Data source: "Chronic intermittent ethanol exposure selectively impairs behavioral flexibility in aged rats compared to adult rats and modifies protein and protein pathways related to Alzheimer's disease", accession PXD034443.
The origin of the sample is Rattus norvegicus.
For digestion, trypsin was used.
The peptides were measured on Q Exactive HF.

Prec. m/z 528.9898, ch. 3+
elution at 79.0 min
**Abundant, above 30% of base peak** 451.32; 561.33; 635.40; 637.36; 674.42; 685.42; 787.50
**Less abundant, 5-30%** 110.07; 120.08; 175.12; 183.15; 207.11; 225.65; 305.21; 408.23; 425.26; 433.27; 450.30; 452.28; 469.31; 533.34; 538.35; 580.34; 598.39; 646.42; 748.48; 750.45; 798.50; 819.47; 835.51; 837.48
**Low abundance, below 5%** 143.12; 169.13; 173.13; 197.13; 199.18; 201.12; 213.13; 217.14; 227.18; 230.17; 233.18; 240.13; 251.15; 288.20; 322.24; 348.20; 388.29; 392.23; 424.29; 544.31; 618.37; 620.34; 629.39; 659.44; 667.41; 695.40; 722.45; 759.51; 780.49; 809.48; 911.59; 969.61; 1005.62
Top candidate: (+304.21)-FQGLSLPIHLR, confident
PTMs: a TMTpro tag on the N-terminus
Calculated mass: 1583.9472 Da
Intensity explained: 38%
Bonds covered: 10 of 10
Protein match: Mitochondrial ribosomal protein L39 (Mrpl39, A0A8I6A9P7)
Position in protein: 294-304
Species: Rattus norvegicus
Stretches of unproven order: none
Fragment matches: 110.07 = immonium H; 120.08 = immonium F; 175.12 = y1; 213.13 = y3^2; 288.20 = y2; 305.21 = intact tag; 348.20 = int PIH; 408.23 = y3-NH3; 424.29 = a1; 425.26 = y3; 452.28 = b1; 538.35 = y4; 580.34 = b2; 618.37 = y5-NH3; 620.34 = b3-NH3; 635.40 = y5; 637.36 = b3; 722.45 = a4; 748.48 = y6; 750.45 = b4; 809.48 = a5; 819.47 = b5-H2O; 835.51 = y7; 837.48 = b5; 1005.62 = y9
Another precursor seems to contribute: (+304.21)-QQILLSFK(+304.21), charge 3, m/z 529.00; its peaks: 451.32 = y1; 561.33 = b2; 598.39 = y2; 674.42 = b3; 685.42 = y3; 787.50 = b4; 798.50 = y4; 911.59 = y5